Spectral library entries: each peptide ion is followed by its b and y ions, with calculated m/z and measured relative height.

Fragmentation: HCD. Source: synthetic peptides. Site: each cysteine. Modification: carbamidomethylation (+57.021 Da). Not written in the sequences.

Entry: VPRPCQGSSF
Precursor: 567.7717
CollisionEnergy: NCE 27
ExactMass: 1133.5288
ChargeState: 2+
peakList:
- [166.086, 65, "y1"]
- [197.128, 5, "b2"]
- [253.118, 100, "y2"]
- [340.150, 8, "y3"]
- [353.230, 33, "b3"]
- [369.689, 6, "b6++"]
- [397.172, 4, "y4"]
- [398.200, 19, "b7++"]
- [441.716, 34, "b8++"]
- [450.282, 7, "b4"]
- [485.232, 39, "b9++"]
- [518.237, 60, "y9++"]
- [525.230, 6, "y5"]
- [610.313, 13, "b5"]
- [685.261, 1, "y6"]
- [738.372, 27, "b6"]
- [782.314, 22, "y7"]
- [795.393, 31, "b7"]
- [882.425, 76, "b8"]
- [938.415, 10, "y8"]
- [969.457, 40, "b9"]
- [1035.468, 18, "y9"]

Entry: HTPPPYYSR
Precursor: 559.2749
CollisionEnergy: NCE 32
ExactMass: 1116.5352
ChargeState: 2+
peakList:
- [175.119, 5, "y1"]
- [239.114, 49, "b2"]
- [343.169, 3, "y5++"]
- [391.695, 18, "y6++"]
- [425.214, 1, "y3"]
- [440.222, 19, "y7++"]
- [490.745, 1, "y8++"]
- [588.278, 1, "y4"]
- [685.330, 11, "y5"]
- [782.383, 20, "y6"]
- [879.436, 100, "y7"]
- [980.484, 8, "y8"]

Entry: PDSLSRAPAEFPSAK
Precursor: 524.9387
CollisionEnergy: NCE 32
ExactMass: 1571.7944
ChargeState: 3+
peakList:
- [147.113, 24, "y1"]
- [213.087, 30, "b2"]
- [218.150, 11, "y2"]
- [300.119, 10, "b3"]
- [305.182, 4, "y3"]
- [328.672, 6, "b6++"]
- [364.190, 4, "b7++"]
- [402.235, 32, "y4"]
- [412.717, 1, "b8++"]
- [413.203, 2, "b4"]
- [423.721, 4, "y8++"]
- [448.235, 4, "b9++"]
- [500.235, 2, "b5"]
- [512.757, 10, "b10++"]
- [537.291, 2, "y10++"]
- [549.303, 13, "y5"]
- [580.807, 21, "y11++"]
- [586.291, 8, "b11++"]
- [634.817, 2, "b12++"]
- [637.349, 12, "y12++"]
- [656.336, 2, "b6"]
- [678.333, 5, "b13++"]
- [678.346, 5, "y6"]
- [680.865, 75, "y13++"]
- [727.373, 3, "b7"]
- [738.378, 100, "y14++"]
- [749.383, 4, "y7"]
- [846.436, 5, "y8"]
- [917.473, 2, "y9"]
- [1024.506, 5, "b10"]
- [1171.574, 4, "b11"]

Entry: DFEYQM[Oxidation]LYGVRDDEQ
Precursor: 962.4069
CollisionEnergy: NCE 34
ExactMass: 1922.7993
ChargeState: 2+
peakList:
- [147.076, 16, "y1"]
- [263.103, 92, "b2"]
- [392.145, 66, "b3"]
- [555.209, 9, "b4"]
- [662.274, 50, "y5"]
- [683.267, 6, "b5"]
- [685.306, 1, "y11++"]
- [761.342, 14, "y6"]
- [818.364, 100, "y7"]
- [830.303, 7, "b6"]
- [943.387, 2, "b7"]
- [981.427, 74, "y8"]
- [1094.511, 47, "y9"]
- [1241.547, 16, "y10"]
- [1369.605, 7, "y11"]
- [1532.669, 5, "y12"]
- [1533.668, 2, "b12"]
- [1648.695, 1, "b13"]
- [1661.711, 1, "y13"]